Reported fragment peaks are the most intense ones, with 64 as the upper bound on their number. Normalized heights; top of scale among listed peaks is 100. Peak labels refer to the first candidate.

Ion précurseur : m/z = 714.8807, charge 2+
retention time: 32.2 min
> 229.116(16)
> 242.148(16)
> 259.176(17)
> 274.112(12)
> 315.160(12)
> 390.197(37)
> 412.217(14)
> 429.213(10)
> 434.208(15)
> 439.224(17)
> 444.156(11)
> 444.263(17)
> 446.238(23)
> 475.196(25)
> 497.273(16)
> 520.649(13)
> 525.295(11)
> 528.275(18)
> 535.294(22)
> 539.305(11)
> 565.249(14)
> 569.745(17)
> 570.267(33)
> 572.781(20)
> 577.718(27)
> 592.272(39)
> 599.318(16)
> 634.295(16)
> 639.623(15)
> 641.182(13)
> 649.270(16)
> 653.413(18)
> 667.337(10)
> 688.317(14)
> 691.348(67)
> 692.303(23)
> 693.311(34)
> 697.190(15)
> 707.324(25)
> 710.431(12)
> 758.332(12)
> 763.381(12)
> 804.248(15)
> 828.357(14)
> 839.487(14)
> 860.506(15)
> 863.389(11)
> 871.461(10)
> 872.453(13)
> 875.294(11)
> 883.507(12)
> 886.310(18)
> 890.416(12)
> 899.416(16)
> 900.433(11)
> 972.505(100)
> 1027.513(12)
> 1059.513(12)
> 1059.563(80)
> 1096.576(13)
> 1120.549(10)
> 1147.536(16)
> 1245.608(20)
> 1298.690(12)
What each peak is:
390.197,y3 +NKE
592.272,y5 +AM
691.348,y6 +V
972.505,y9 +PLA
1059.563,y10 +S
242.148,b3 +IAG
439.224,b5-H2O
Leading candidate: IAGQSPLAVAMNKE 80%

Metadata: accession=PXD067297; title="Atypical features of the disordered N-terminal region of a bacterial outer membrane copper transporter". The biological source of the sample is Caulobacter vibrioides NA1000. Experimental condition: strain: NA1000; medium: PYE. Proteolysis: trypsin. Acquired on timsTOF Pro.